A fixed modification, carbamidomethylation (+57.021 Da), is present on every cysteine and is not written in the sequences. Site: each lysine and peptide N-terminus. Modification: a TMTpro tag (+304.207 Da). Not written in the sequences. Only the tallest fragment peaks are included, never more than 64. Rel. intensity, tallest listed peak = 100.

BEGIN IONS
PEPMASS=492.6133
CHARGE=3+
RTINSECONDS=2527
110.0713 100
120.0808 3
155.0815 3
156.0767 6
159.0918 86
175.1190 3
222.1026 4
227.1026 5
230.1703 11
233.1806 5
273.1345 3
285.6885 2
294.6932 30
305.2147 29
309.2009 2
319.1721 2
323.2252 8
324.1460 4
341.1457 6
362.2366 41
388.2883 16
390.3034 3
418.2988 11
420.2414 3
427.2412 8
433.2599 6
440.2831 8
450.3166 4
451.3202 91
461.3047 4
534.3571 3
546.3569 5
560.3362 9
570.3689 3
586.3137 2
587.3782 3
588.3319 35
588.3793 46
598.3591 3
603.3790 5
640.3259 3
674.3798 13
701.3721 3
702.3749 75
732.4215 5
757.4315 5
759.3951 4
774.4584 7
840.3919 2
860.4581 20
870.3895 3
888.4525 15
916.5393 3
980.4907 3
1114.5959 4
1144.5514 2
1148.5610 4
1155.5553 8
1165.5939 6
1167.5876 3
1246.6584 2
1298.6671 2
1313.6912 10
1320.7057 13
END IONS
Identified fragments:
mz,ion
110.07,Imm-H
159.09,Imm-W
227.10,internal-PE
294.69,y2++
305.21,whole tag
324.15,internal-WH
341.15,internal-PEN
362.24,b1
451.32,y1
560.34,a3
570.37,y2-H2O
588.33,b3
588.38,y2
674.38,a4
702.37,b4
757.43,y3-NH3
774.46,y3
860.46,a5
888.45,b5
1114.60,y6
Peptide call: GPENWHK, probable, 95%
Modifications: only the fixed ones | Molecular formula: C55[13C]14H104N14[15N]4O17 | Calculated mass: 1474.8178 Da | Precursor error: +0.2 ppm | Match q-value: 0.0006 | Species: Rattus norvegicus | Neutral mass: 1474.818 Da

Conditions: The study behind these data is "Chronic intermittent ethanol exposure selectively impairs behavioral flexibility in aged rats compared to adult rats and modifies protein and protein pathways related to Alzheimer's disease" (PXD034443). Sample from Rattus norvegicus. The sample: material: hippocampus; time: young adult (8 weeks old at start); tmt mix: ethanol gavage and water gavage rats; fraction: 4. Enzymatic digestion was performed using trypsin. Recorded on Q Exactive HF.